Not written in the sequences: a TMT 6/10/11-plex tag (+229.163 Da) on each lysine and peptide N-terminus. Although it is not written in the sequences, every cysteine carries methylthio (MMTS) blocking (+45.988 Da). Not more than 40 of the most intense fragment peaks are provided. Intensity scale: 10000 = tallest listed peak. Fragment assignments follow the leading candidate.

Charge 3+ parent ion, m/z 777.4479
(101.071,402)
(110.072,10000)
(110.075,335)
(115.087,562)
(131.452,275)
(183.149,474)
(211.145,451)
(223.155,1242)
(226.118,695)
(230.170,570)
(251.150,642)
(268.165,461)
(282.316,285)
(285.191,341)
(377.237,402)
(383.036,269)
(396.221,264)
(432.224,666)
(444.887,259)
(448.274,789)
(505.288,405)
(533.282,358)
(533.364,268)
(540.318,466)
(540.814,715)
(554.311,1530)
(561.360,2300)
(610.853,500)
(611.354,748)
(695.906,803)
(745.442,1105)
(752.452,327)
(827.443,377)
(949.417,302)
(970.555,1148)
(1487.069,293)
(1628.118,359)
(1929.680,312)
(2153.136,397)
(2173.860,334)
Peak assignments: y3 +HIY 432.224 | y7 827.443 | b1 +F 377.237 | b2 +A 448.274 | b3 +L 561.360 | b5 +PS 745.442 | b7 +PQ 970.555 | b8++ +H 554.311 | b9++ +I 610.853 | b11++ +LG 695.906 | b12++ +L 752.452 | a3 533.364 | int LP-CO 183.149 | int LP 211.145 | int HI-CO 223.155 | int PQ 226.118 | int HI 251.150 | int GLP 268.165 | int PIGQ 396.221 | int PIGQH 533.282 | immonium Q 101.071 | immonium H 110.072 | intact tag 230.170 | b9++ isotope 611.354
Proposed peptides: {"FALPSPQHILGLPIGQHIY": "near certain"}
Molecular formula: C109[13C]4H173N26[15N]O26 | Theoretical neutral mass: 2329.3150 Da | Precursor error: +3.0 ppm | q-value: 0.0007 | Protein's organism: Oryctolagus cuniculus | Neutral mass: 2329.322 Da | Specificity: one end was not made by the enzyme

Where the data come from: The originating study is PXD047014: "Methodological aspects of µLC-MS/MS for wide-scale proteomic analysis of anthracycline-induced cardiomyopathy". This one is from Oryctolagus cuniculus. Recorded for this sample: strain: New Zealand White; material: left ventricular myocardium; tmt channels: daunorubicin-treated and saline control, 3 animals each. Enzyme: trypsin. Instrument: Q Exactive (fragmentation by HCD).